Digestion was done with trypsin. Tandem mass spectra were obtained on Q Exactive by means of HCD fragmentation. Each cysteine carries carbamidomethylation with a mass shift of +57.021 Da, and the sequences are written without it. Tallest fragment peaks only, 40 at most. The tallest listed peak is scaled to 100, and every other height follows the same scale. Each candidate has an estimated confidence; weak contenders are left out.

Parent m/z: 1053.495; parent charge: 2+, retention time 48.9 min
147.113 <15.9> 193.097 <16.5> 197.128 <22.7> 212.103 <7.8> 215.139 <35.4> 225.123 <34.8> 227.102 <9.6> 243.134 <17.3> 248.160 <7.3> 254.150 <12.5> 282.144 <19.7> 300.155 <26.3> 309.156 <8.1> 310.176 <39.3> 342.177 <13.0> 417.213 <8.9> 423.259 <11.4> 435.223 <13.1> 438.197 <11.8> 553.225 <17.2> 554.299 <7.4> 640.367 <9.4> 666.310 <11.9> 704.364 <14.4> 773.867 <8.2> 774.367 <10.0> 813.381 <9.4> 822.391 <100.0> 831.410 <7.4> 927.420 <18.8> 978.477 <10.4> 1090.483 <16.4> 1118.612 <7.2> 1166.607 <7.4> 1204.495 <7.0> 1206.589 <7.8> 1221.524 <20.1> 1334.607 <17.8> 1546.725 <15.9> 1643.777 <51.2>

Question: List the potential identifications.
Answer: {"EIGYPPNEDLFNYMIYK": 0.99}

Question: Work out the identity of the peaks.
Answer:
147.113: y1
310.176: y2
423.259: y3
554.299: y4
831.410: y6
978.477: y7
1206.589: y9
1546.725: y12
773.867: y12++
1643.777: y13
822.391: y13++
243.134: b2
300.155: b3
813.381: y13-H2O++
225.123: b2-H2O
282.144: b3-H2O
215.139: a2
212.103: PN internal
309.156: PPN internal
438.197: PPNE internal
553.225: PPNED internal
666.310: PPNEDL internal
774.367: y12++ isotope

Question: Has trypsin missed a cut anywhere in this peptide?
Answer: No missed sites.

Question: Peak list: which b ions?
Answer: b2 and b3.

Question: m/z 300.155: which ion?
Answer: The peak at m/z 300.155 is the ion b3, which here means the first 3 residues (EIG), charge 1+.

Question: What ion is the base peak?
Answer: The peak at m/z 822.391 comes from y13++, that is, the last 13 residues (PPNEDLFNYMIYK), charge 2+.